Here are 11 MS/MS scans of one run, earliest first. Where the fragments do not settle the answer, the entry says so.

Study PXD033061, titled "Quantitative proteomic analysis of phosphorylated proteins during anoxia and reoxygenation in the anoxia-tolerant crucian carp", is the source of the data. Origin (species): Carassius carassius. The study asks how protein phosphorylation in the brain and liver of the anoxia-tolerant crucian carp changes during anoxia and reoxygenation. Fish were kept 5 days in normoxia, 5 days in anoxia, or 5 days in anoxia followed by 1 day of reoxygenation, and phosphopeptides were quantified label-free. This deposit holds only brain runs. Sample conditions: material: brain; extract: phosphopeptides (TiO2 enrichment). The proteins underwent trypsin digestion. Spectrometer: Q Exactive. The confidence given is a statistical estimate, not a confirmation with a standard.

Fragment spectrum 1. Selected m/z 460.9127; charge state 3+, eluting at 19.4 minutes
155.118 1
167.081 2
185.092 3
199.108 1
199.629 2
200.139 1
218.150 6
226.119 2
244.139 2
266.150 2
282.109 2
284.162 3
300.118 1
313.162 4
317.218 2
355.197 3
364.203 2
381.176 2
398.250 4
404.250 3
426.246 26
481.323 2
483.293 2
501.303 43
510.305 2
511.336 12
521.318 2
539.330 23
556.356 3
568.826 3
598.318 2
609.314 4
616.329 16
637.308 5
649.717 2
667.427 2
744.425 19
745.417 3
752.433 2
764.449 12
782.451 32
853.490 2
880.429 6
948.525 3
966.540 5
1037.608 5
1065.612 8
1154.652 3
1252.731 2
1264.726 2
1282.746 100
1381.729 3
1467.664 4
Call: RSS(+79.97)IIKDPSVAK [high]; else RS(+79.97)SIIKDPSVAK [very low]
Localization is not certain.
Calculated monoisotopic mass: 1379.7174 Da
Explained intensity: 57%
Order not shown by the fragments: R1-S2, S3-I5, A11-K12
Labelled peaks (top candidate):
167.08 PS-H2O internal
185.09 PS internal
200.14 y2-H2O
218.15 y2
244.14 b2
266.15 PSV-H2O internal
282.11 DPS-H2O internal
284.16 PSV internal
300.12 DPS internal
313.16 b3-H3PO4
317.22 y3
355.20 PSVA internal
364.20 y7-NH3++
404.25 y4
426.25 b4-H3PO4
483.29 y5-H2O
501.30 y5
539.33 b5-H3PO4
568.83 b11-H3PO4++
598.32 y6-H2O
609.31 a5
616.33 y6
637.31 b5
667.43 b6-H3PO4
744.43 y7
782.45 b7-H3PO4
880.43 b7
966.54 b9-H3PO4
1065.61 b10-H3PO4

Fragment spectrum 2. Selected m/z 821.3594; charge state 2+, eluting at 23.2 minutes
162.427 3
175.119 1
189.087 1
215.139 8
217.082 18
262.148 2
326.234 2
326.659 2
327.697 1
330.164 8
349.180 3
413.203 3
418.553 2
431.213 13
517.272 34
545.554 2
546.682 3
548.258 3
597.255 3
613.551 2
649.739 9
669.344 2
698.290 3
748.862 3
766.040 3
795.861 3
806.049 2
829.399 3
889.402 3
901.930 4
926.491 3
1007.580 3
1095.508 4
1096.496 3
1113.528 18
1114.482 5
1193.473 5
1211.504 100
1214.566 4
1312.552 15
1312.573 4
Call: SEITPSNQST(+79.97)PASSR [high]
Calculated monoisotopic mass: 1640.7043 Da
Explained intensity: 75%
Order not shown by the fragments: S1-E2, P5-S9, P11-A12
Labelled peaks:
175.12 y1
189.09 a2
215.14 IT internal
217.08 b2
262.15 y2
330.16 b3
349.18 y3
413.20 b4-H2O
431.21 b4
517.27 y5
597.26 y11-H2O++
698.29 y6
1113.53 y11-H3PO4
1211.50 y11
1214.57 y12-H3PO4
1312.55 y12

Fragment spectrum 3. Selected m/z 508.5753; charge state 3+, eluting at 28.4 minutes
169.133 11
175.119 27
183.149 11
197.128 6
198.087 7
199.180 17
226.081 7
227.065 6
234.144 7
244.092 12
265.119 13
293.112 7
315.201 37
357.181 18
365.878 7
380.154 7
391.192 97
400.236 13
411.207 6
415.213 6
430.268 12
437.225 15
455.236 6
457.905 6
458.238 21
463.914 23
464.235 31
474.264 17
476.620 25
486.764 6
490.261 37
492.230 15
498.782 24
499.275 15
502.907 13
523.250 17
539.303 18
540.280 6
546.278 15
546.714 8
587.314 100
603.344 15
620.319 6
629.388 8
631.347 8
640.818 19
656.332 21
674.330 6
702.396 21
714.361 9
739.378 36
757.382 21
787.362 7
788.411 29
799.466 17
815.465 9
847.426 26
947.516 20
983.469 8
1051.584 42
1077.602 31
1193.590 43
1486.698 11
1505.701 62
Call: QDSPIKTS(+79.97)PVSER [high]
Calculated monoisotopic mass: 1522.7029 Da
Explained intensity: 35%
Order not shown by the fragments: Q1-D2, P4-I5, K6-S8, S11-E12
Labelled peaks:
175.12 y1
226.08 b2-H2O
227.07 b2-NH3
244.09 b2
391.19 y3
490.26 y4
492.23 y8++
523.25 b5-H2O
587.31 y5
640.82 y11++
656.33 y6-H3PO4
757.38 y7-H3PO4
1193.59 y10

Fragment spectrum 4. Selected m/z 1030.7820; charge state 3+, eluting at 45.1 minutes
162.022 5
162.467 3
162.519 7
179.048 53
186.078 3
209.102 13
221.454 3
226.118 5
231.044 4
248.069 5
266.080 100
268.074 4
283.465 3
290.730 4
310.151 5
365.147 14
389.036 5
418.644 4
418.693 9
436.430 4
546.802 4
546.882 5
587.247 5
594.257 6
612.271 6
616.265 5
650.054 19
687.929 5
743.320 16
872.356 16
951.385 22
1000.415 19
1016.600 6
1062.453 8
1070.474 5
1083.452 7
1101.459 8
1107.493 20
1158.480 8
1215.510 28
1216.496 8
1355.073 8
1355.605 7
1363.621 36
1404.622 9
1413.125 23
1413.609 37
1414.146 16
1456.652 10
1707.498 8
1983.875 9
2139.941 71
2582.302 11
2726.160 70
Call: AHTSSQMEGATGGPVNDNQTRPQTMEVSC(+57.02) [very high]
Calculated monoisotopic mass: 3089.3237 Da
Explained intensity: 70%
Order not shown by the fragments: A1-H2, S4-Q6, G9-A10, P14-T20, P22-E26
Labelled peaks:
179.05 y1
209.10 b2
226.12 PQ internal
248.07 y2-H2O
266.08 y2
310.15 b3
365.15 y3
587.25 PQTME internal
594.26 b6-H2O
612.27 b6
743.32 b7
872.36 b8
951.39 y8
1000.42 b10
1070.47 b21++
1083.45 b11-H2O
1101.46 b11
1107.49 y9
1158.48 b12
1215.51 b13
1355.07 b26-NH3++
1404.62 b27-NH3++
1413.13 b27++
1456.65 b28++
2139.94 b21
2726.16 b26

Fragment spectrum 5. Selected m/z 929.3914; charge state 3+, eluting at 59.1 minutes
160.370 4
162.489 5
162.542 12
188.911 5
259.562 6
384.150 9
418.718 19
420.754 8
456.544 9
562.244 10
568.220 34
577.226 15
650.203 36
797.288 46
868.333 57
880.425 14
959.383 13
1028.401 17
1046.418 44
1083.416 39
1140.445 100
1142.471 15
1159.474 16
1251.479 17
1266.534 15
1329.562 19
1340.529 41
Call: SEQHTDNFSLSTVAEGSQANDC(+57.02)TC(+57.02)K [high]
Calculated monoisotopic mass: 2785.1556 Da
Explained intensity: 71%
Order not shown by the fragments: S1-F8, L10-V13, A14-E15, S17-Q18, N20-D21, C22-K25
Labelled peaks:
568.22 y4
797.29 y6
868.33 y7
959.38 b8
1028.40 b9-H2O
1046.42 b9
1083.42 y9
1140.45 y10
1142.47 b10-NH3
1251.48 y11-H2O
1329.56 b12-H2O
1340.53 y12

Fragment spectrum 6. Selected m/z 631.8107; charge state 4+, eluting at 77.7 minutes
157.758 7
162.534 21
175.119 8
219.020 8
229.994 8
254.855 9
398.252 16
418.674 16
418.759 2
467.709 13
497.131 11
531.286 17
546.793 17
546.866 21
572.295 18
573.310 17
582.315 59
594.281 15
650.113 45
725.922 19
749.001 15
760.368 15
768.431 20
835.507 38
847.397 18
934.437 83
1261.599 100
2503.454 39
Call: RLQLS(+79.97)TSLEGPSQISSTSPYHR [very low]; else RLQLSTS(+79.97)LEGPSQISSTSPYHR [very low]; else RLQLST(+79.97)SLEGPSQISSTSPYHR [very low]; else RLQLSTSLEGPS(+79.97)QISSTSPYHR [very low]
Localization is not certain.
Labelled peaks (top candidate):
175.12 y1
398.25 b3
572.30 y4
760.37 y6
768.43 b7-H3PO4
847.40 y7
934.44 y8

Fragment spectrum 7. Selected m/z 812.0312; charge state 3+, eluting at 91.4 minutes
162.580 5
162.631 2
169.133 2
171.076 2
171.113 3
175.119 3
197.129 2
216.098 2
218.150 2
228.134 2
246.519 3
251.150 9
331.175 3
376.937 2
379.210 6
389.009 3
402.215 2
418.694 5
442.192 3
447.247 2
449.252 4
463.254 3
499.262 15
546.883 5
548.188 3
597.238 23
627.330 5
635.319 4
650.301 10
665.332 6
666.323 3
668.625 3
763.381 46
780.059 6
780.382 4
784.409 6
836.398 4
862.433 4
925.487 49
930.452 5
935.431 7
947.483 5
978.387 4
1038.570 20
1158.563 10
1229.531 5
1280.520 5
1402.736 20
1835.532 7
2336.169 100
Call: VAAHTANFLLNTS(+79.97)GGTTTPAS(+79.97)SR [very low]; else VAAHTANFLLNTS(+79.97)GGTTTPASS(+79.97)R [very low]; else VAAHTANFLLNTSGGTTT(+79.97)PAS(+79.97)SR [very low]; else VAAHTANFLLNTSGGTTT(+79.97)PASS(+79.97)R [very low]
Localization is not certain.
Labelled peaks (top candidate):
171.11 b2
175.12 y1
216.10 GGT internal
331.18 y3-H3PO4
379.21 b4
463.25 b9++
499.26 y5-H3PO4
597.24 y5
627.33 b12++
665.33 b7
836.40 y16-H3PO4++
925.49 b9
1038.57 b10

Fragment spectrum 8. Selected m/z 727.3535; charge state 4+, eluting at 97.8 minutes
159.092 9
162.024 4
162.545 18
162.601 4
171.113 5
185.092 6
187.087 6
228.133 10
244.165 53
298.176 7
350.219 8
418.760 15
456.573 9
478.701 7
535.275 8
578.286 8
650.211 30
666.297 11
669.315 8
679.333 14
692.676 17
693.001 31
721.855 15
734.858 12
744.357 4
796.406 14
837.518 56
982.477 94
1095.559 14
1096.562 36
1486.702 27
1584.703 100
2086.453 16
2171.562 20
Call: LVHPDYAWIVQPSSGAAYERPGTS(+79.97)PK [moderate]; else LVHPDYAWIVQPSSGAAY(+79.97)ERPGTSPK [very low]; else LVHPDYAWIVQPSSGAAYERPGT(+79.97)SPK [very low]
Localization is not certain.
Labelled peaks (top candidate):
159.09 W immonium
185.09 PS internal
228.13 VQ internal
244.17 y2
350.22 b3
796.41 b7
982.48 b8
1095.56 b9
1584.70 y15

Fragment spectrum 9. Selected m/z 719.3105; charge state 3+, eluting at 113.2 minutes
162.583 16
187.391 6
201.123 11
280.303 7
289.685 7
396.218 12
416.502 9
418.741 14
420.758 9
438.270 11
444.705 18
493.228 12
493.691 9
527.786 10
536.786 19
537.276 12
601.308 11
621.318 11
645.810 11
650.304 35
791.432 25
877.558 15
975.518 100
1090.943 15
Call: SMS(+79.97)PHSIS(+79.97)PPPSPEIFASK [very low]; else S(+79.97)MSPHSIS(+79.97)PPPSPEIFASK [very low]; else SMSPHS(+79.97)IS(+79.97)PPPSPEIFASK [very low]; else S(+79.97)MS(+79.97)PHSISPPPSPEIFASK [very low]
Localization is not certain.
Labelled peaks (top candidate):
201.12 SI internal
396.22 y7++
493.69 b9-H3PO4++
527.79 y10-H2O++
536.79 y10++
791.43 y7
975.52 y9

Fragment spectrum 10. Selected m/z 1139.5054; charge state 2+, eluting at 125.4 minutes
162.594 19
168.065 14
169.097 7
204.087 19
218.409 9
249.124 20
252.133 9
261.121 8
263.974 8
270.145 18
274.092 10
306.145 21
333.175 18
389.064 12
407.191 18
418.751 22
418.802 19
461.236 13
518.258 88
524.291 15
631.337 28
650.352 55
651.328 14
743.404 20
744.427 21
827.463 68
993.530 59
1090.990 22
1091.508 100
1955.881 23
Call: SAFTPAT(+79.97)LSGSSPS(+79.97)PVLGQGEK [very low]; else SAFTPATLS(+79.97)GSSPS(+79.97)PVLGQGEK [very low]; else SAFTPATLSGSS(+79.97)PS(+79.97)PVLGQGEK [very low]
Localization is not certain.
Labelled peaks (top candidate):
169.10 PA internal
249.12 FT internal
252.13 TPA-H2O internal
270.15 TPA internal
306.15 b3
333.18 y3
407.19 b4
461.24 y4
518.26 y5
631.34 y6
827.46 y8
993.53 y10-H3PO4
1091.51 y10

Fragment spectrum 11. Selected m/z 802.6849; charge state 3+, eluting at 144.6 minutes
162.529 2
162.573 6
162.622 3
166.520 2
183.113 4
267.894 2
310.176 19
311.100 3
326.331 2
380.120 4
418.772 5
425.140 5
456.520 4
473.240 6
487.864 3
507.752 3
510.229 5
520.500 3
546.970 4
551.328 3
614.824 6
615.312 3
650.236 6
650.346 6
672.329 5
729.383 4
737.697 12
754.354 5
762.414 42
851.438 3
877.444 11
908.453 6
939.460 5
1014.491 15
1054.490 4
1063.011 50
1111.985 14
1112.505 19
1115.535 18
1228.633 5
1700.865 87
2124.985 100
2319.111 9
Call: IS(+79.97)S(+79.97)GSNPFLDITHDPNAAVYK [very low]; else ISS(+79.97)GS(+79.97)NPFLDITHDPNAAVYK [very low]; else IS(+79.97)SGS(+79.97)NPFLDITHDPNAAVYK [very low]
Localization is not certain.
Labelled peaks (top candidate):
183.11 b2-H3PO4
310.18 y2
473.24 PFLD internal
507.75 y9++
551.33 y5
614.82 y11++
672.33 y12++
762.41 y7
877.44 y8
1014.49 y9
1054.49 y19-H2O++
1115.54 y10
1228.63 y11
1700.87 y15